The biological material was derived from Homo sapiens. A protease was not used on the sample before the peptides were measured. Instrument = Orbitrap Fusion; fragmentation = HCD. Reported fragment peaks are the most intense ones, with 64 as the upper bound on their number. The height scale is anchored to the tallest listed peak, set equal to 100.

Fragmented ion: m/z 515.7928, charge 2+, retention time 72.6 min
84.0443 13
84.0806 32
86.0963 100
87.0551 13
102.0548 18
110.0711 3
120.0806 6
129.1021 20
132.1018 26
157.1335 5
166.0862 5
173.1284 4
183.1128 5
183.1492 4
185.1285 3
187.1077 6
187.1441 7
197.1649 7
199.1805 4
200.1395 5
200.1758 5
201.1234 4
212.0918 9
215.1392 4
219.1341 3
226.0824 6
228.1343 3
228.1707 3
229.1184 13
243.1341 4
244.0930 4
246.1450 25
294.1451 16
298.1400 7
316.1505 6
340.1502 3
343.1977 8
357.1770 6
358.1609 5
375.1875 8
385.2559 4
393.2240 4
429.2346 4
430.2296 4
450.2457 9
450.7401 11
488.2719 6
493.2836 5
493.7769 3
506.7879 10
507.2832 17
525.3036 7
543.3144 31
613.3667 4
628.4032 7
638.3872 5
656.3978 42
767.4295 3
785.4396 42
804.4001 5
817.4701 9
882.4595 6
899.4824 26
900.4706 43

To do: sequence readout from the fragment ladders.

The uncharged mass of the precursor at m/z 515.7928 (2+) is 1029.571 Da.

y ions in order from the C-terminus, measured from water plus a proton (19.018):
y1 132.1018: +113.0840 = L/I
y2 246.1450: +114.0432 = N
y3 375.1875: +129.0425 = E
y4 488.2719: +113.0844 = L/I
Remainder from the last y ion to MH+: 542.31 = an unresolved gap

We read the b series from the N-terminus, starting from a proton (1.007):
b2 228.1707: +227.1634 = possibly K + V (order not shown)
b3 343.1977: +115.0270 = D
b4 430.2296: +87.0319 = S
b5 543.3144: +113.0848 = L/I
b6 656.3978: +113.0834 = L/I
b7 785.4396: +129.0418 = E
b8 899.4824: +114.0428 = N
Subtracting water and the last b ion from MH+: 113.09 = L/I

What the steps support is [gap 227.1634]DSLLENL; they leave the rest open. L stands for leucine or isoleucine, which have the same mass.

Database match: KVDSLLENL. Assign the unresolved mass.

KV weighs 227.163, for the gap of 227.1634.
Peptide mass: 1029.571 Da (calculated).

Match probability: 0.99
Assignments: {"86.0963": "imm. L/I", "785.4396": "b7", "656.3978": "b6", "84.0806": "imm. K-NH3", "543.3144": "b5", "899.4824": "b8", "132.1018": "y1", "246.1450": "y2", "102.0548": "imm. E", "507.2832": "parent-NH3++", "87.0551": "imm. N", "84.0443": "imm. E-H2O", "229.1184": "y2-NH3", "506.7879": "parent-H2O++", "450.2457": "b8++", "375.1875": "y3", "343.1977": "b3", "298.1400": "internal DSL-H2O", "525.3036": "b5-H2O", "628.4032": "a6", "226.0824": "internal EN-H2O", "882.4595": "b8-NH3", "488.2719": "y4", "357.1770": "y3-H2O", "316.1505": "internal DSL", "358.1609": "y3-NH3", "638.3872": "b6-H2O", "200.1758": "a2", "183.1128": "internal SL-H2O", "430.2296": "b4", "215.1392": "internal LE-CO", "244.0930": "internal EN", "243.1341": "internal LE", "429.2346": "internal DSLL", "393.2240": "b7++", "201.1234": "internal SL", "173.1284": "internal SL-CO", "767.4295": "b7-H2O", "228.1343": "y2-H2O", "228.1707": "b2"}